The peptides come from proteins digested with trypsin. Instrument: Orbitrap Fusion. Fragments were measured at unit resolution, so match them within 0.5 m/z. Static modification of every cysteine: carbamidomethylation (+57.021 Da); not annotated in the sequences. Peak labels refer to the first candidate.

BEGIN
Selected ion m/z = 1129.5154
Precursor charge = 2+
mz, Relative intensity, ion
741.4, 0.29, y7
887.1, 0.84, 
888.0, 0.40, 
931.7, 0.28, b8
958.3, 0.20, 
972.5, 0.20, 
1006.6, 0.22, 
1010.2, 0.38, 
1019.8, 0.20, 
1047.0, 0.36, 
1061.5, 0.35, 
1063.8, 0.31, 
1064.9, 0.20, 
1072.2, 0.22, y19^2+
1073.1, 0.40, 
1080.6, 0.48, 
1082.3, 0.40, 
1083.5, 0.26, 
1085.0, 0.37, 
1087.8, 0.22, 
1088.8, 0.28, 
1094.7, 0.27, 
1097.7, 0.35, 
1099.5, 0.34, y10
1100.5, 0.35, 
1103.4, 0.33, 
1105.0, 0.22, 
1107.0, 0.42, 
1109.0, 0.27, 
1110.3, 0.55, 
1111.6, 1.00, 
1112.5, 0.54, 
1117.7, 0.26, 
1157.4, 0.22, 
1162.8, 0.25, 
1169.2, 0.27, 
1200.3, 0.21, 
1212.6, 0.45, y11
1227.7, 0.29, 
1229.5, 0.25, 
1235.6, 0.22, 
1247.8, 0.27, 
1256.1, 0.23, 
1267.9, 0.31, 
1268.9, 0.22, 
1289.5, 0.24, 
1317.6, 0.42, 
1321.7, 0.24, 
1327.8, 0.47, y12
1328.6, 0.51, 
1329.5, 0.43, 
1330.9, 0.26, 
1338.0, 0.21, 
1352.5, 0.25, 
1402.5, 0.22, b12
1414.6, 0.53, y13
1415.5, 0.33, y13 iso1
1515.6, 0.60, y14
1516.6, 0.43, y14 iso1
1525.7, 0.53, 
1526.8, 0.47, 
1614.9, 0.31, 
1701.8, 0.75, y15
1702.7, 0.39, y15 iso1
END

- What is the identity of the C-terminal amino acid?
  Lysine, symbol K.

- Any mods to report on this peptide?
  No reportable modification.

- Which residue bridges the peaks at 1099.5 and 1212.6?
  The residue matching the gap of 113.1 is leucine or isoleucine (L/I), residue mass 113.1.

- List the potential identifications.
  DNLTLWTSDLQDDGGDDHIK
Posterior probability: 99%